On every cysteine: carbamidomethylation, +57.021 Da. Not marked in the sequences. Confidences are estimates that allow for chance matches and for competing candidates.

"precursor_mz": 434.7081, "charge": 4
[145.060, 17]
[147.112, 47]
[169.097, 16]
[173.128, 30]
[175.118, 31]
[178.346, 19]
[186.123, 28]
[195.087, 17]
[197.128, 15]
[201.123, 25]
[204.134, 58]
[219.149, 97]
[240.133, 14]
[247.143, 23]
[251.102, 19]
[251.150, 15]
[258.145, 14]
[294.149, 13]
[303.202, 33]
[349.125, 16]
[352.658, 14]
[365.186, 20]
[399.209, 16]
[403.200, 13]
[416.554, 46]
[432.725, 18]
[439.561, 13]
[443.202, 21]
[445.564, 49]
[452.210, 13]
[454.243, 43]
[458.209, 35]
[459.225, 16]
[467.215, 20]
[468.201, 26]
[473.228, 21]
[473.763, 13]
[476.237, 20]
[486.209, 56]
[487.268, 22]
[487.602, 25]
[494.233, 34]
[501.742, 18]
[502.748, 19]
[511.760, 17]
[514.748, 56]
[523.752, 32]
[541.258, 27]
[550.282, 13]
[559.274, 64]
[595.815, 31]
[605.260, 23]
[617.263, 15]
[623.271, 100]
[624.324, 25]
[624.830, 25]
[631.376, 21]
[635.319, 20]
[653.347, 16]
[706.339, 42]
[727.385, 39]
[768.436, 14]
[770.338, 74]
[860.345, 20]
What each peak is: y1 (175.118), y3 (399.209), y7 (727.385), y8^2 (432.725), y9^2 (476.237), y10^2 (511.760), b2 (195.087), b5 (486.209), y10-18^2 (502.748), b5-18 (468.201)
Assignment: HGFSGMPASHGASLSHR, secure
Chemical formula: C73H110N26O22S | Mass error: +1.4 ppm | Intensity explained: 14% | Cleavages seen: 8 of 16 | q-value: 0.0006

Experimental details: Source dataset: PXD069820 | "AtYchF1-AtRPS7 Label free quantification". Sample species: Arabidopsis thaliana. Recorded for this sample: material: whole seedlings; time: 11 days old. Enzyme: trypsin. Note that the data were acquired on Orbitrap Fusion Lumos with HCD fragmentation.